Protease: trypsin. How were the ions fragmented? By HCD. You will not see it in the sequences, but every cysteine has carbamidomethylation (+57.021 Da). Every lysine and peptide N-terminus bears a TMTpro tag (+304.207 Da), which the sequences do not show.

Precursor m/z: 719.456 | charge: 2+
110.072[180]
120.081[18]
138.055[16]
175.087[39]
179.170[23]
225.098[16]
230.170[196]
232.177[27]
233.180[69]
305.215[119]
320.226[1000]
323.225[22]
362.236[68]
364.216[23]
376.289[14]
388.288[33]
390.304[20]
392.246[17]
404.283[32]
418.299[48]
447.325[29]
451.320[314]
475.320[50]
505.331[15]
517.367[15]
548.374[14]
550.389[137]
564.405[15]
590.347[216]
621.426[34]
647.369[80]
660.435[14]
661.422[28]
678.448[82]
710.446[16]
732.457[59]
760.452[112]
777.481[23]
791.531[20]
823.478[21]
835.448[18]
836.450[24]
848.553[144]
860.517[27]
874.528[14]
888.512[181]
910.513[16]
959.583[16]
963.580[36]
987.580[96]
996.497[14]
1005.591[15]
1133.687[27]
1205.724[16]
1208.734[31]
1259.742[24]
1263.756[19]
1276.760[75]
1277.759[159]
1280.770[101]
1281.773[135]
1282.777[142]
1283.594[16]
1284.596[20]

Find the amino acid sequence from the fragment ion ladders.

For precursor m/z 719.456 and charge 2+: neutral mass 1436.897 Da.

Beginning at water plus a proton (19.018), read the y ions from the C-terminus:
y1 451.320: +432.302 = K(+304.21)
y2 550.389: +99.069 = V
y3 678.448: +128.059 = Q
y4 791.531: +113.083 = L/I
y5 848.553: +57.022 = G
y6 963.580: +115.027 = D
The last y ion falls 474.32 short of MH+, which corresponds to tentatively A + V, or G + L/I, after taking off the terminal +304.21, order unknown

In the b series, reading runs from the N-terminus and begins at a proton (1.007):
b1 362.236: +361.229 = G with the terminal +304.21
b2 475.320: +113.084 = L/I
b3 590.347: +115.027 = D
b4 647.369: +57.022 = G
b5 760.452: +113.083 = L/I
b6 888.512: +128.060 = Q
b7 987.580: +99.068 = V
Interval from the last b ion to the full peptide (MH+ less H2O): 432.31 = K(+304.21)

Match = GLDGLQVK, mass (calc.) = 1436.885 Da. Caveat: nothing in these steps tells L from I.

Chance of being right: 0.90
Explained peaks:
305.215: whole tag
362.236: b1
447.325: a2
451.320: y1
475.320: b2
550.389: y2
590.347: b3
647.369: b4
660.435: y3-H2O
661.422: y3-NH3
678.448: y3
710.446: parent-H2O²⁺
732.457: a5
760.452: b5
791.531: y4
848.553: y5
860.517: a6
888.512: b6
959.583: a7
963.580: y6
987.580: b7